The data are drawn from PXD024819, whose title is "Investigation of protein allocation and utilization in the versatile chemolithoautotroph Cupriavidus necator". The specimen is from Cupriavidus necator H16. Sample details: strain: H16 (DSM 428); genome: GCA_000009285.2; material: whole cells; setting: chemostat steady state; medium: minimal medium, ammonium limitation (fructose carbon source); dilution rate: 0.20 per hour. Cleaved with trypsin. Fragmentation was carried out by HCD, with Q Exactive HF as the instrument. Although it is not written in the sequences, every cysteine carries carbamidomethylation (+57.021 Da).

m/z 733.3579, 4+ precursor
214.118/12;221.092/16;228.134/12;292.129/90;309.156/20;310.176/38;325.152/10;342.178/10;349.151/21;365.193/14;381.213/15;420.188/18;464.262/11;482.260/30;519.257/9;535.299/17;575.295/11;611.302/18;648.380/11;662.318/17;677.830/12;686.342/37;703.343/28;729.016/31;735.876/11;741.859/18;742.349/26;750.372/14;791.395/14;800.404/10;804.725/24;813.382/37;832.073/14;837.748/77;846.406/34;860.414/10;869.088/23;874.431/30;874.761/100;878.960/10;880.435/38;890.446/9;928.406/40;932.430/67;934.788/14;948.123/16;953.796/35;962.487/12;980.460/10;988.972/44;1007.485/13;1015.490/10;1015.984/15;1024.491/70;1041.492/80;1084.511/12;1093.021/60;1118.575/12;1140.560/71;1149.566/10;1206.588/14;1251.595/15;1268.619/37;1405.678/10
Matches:
1. AGYQVNIHAIGDATNHQVLDAMETAYK, 99%
Formula: C127H196N36O42S
Precursor mass error: -0.1 ppm
Share of listed intensity explained: 73%
Bond coverage: 22 of 26
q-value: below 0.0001
Peak labels: [(310.18, "y2+ +YK"), (381.21, "y3+ +A"), (482.26, "y4+ +T"), (611.30, "y5+ +E"), (742.35, "y6+ +M"), (813.38, "y7+ +A"), (928.41, "y8+ +D"), (1041.49, "y9+ +L"), (1140.56, "y10+ +V"), (1268.62, "y11+ +Q"), (1405.68, "y12+ +H"), (703.34, "y12++"), (846.41, "y15++ +ATN"), (932.43, "y17++ +GD"), (988.97, "y18++ +I"), (1024.49, "y19++ +A"), (1093.02, "y20++ +H"), (729.02, "y20+++"), (1149.57, "y21++ +I"), (1206.59, "y22++ +N"), (804.73, "y22+++"), (837.75, "y23+++ +V"), (880.44, "y24+++ +Q"), (934.79, "y25+++ +Y"), (953.80, "y26+++ +G"), (292.13, "b3+ +AGY"), (420.19, "b4+ +Q"), (519.26, "b5+ +V"), (1251.60, "y11-NH3+"), (980.46, "y18-NH3++"), (1015.49, "y19-H2O++"), (1015.98, "y19-NH3++"), (1084.51, "y20-NH3++"), (214.12, "internal VN"), (221.09, "internal GY"), (228.13, "internal QV"), (342.18, "internal QVN"), (349.15, "internal GYQ"), (365.19, "internal NIH"), (464.26, "internal VNIH")]